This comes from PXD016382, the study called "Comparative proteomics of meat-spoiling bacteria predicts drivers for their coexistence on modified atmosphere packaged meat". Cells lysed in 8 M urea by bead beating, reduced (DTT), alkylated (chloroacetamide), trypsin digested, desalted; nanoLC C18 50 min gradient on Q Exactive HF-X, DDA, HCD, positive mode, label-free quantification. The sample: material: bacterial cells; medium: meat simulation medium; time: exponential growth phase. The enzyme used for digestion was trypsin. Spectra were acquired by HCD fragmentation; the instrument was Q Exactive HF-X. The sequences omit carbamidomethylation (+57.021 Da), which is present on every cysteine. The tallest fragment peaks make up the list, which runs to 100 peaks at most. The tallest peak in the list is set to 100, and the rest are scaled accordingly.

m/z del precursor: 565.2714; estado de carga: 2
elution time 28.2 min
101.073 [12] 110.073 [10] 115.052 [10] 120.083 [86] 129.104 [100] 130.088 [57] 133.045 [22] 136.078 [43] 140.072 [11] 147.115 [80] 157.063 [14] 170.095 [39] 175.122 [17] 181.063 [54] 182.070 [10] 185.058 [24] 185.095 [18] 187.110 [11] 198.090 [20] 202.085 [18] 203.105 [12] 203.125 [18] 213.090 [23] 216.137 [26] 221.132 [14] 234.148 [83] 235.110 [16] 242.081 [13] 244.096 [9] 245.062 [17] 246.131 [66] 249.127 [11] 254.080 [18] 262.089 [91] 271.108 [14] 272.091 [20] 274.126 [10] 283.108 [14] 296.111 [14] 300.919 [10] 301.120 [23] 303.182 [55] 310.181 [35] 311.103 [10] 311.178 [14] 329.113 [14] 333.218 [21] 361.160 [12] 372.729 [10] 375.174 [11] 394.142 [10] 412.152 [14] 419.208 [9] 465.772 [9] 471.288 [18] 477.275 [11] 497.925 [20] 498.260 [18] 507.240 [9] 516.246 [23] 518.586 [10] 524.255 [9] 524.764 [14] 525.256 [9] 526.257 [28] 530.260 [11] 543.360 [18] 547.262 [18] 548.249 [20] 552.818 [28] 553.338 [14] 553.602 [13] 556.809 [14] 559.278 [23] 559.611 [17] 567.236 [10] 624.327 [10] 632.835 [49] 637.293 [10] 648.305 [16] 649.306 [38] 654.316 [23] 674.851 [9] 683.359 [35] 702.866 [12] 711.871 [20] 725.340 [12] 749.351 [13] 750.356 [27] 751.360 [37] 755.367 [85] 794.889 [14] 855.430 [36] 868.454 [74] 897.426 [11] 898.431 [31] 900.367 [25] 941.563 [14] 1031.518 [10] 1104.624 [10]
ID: NM[+15.9949]LTQSEYK - 0.99
Matched intensity: 29%; Bonds covered: 6 of 8; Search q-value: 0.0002; Protein's organism: Carnobacterium divergens; Precursor neutral mass: 1128.528 Da; Residues whose order the peaks leave open: N1-M2, S6-E7
Interpreted peaks:
147.115: y1+
310.181: y2+
526.257: y4+
654.316: y5+
755.367: y6+
868.454: y7+
262.089: b2+
375.174: b3+
129.104: y1-H2O+
130.088: y1-NH3+
637.293: y5-NH3+
198.090: b2-CH4SO+
245.062: b2-NH3+
311.178: b3-CH4SO+
101.073: imm Q
136.078: imm Y